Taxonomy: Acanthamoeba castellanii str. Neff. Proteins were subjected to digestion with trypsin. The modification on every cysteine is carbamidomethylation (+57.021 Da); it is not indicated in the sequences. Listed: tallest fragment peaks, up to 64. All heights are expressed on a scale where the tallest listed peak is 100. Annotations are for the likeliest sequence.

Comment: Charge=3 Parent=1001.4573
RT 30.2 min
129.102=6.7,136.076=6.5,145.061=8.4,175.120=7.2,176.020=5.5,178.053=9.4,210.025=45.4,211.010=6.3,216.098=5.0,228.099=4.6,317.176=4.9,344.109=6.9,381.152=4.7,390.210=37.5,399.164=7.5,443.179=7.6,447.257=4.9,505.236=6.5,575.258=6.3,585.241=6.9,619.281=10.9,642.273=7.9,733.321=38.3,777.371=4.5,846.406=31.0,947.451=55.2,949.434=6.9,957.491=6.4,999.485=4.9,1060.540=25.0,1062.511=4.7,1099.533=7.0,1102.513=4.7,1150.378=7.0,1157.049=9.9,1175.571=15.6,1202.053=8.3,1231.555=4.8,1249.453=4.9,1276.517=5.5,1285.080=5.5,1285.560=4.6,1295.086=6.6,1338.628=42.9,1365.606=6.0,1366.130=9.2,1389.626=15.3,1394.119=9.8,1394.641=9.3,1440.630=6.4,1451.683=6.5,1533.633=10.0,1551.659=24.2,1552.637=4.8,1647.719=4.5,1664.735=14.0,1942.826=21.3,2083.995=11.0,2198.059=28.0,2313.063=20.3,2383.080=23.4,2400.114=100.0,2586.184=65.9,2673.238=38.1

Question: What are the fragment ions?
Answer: 175.120 is y1 | 390.210 is y4 | 505.236 is y5 | 619.281 is y6 | 733.321 is y7 | 846.406 is y8 | 947.451 is y9 | 1060.540 is y10 | 1175.571 is y11 | 1338.628 is y12 | 2083.995 is y18 | 2198.059 is y19 | 1099.533 is y19(2+) | 2313.063 is y20 | 1157.049 is y20(2+) | 2400.114 is y21 | 2586.184 is y22 | 2673.238 is y23 | 1394.119 is y25(2+) | 145.061 is b2 | 216.098 is b3 | 1276.517 is b13 | 1551.659 is b15 | 1664.735 is b16 | 1942.826 is b18 | 2383.080 is y21-17 | 1285.080 is y22-17(2+) | 399.164 is b6-18 | 585.241 is b7-18 | 1533.633 is b15-18 | 1647.719 is b16-17 | 136.076 is immonium Y

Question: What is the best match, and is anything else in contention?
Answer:
1. SGAGGSWSDNSNRFQIYDITLNNN[Deamidated]GASR (confidence 0.99)

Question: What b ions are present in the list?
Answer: b2, b3, b13, b15, b16 and b18.

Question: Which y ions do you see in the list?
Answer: y1, y4, y5, y6, y7, y8, y9, y10, y11, y12, y18, y19, y20, y21, y22, y23 and y25.

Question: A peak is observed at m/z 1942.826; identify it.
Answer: The ion b18 accounts for m/z 1942.826: the first 18 residues (SGAGGSWSDNSNRFQIYD), charge 1+.

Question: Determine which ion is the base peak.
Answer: m/z 2400.114 is labelled y21, which refers to the last 21 residues (SDNSNRFQIYDITLNNNGASR), charge 1+.